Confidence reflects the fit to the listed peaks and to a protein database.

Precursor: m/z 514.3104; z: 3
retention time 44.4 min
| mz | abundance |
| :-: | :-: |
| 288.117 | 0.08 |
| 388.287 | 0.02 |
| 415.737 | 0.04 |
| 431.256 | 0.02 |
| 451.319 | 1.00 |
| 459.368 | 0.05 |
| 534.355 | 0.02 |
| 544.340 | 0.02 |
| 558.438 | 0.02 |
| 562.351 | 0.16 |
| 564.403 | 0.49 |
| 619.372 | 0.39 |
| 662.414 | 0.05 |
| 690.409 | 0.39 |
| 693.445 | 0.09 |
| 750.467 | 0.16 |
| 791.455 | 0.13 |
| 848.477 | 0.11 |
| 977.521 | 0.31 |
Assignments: {"288.117": "int(TGE)", "431.256": "b2-H2O", "451.319": "y1", "534.355": "a3", "544.340": "b3-H2O", "562.351": "b3", "564.403": "y2", "619.372": "b4", "662.414": "a5", "690.409": "b5", "693.445": "y3", "750.467": "y4", "791.455": "b6", "848.477": "b7", "977.521": "b8"}
Peptide candidates:
- [+304.2071]-GSLGATGEIK[+304.2071] (prob. 99%)
Modifications: a TMTpro tag on the N-terminus and a TMTpro tag on K10 | Molecular formula: C55[13C]14H119N13[15N]4O21 | Theoretical neutral mass: 1539.9118 Da | Precursor error: -1.5 ppm | Explained intensity: 96% | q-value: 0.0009 | Protein match: Neuroblast differentiation-associated protein AHNAK (AHNAK, Q09666) | Location: 5463-5472 | Organism: Homo sapiens | Observed mass: 1539.909 Da

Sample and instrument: The sample under study is from Homo sapiens. Sample conditions: run type: fraction series; extract: whole proteome (no phospho-enrichment); tmt channels: vehicle (DMSO) or ALK inhibitor (AL1), monoculture or coculture with fibroblasts, 4 replicates each; fraction: 15. The protease here was trypsin. MS used: Q Exactive.